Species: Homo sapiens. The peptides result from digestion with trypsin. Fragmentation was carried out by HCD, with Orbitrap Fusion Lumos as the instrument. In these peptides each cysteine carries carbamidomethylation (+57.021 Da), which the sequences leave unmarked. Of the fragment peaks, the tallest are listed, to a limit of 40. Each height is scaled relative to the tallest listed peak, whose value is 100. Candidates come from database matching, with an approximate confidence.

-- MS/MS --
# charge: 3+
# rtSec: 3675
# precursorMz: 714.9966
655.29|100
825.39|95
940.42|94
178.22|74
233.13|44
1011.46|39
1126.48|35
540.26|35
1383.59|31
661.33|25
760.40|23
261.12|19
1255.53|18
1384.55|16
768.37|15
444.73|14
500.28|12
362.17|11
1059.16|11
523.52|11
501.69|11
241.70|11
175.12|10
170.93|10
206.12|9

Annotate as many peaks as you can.
175.12 is y1 | 233.13 is a2 | 261.12 is b2 | 362.17 is b3 | 444.73 is b8++ | 500.28 is TGK(gg)V internal | 540.26 is y4 | 655.29 is y5 | 661.33 is b5 | 760.40 is b6 | 768.37 is y6 | 825.39 is y7 | 940.42 is y8 | 1011.46 is y9 | 1126.48 is y10 | 1255.53 is y11 | 1383.59 is y13

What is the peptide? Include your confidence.
PYTGK(gg)VGAEDADGIDMAYR
Probability correct: 0.99

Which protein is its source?
Alanine--tRNA ligase, cytoplasmic (AARS1, P49588), residues 278 to 296.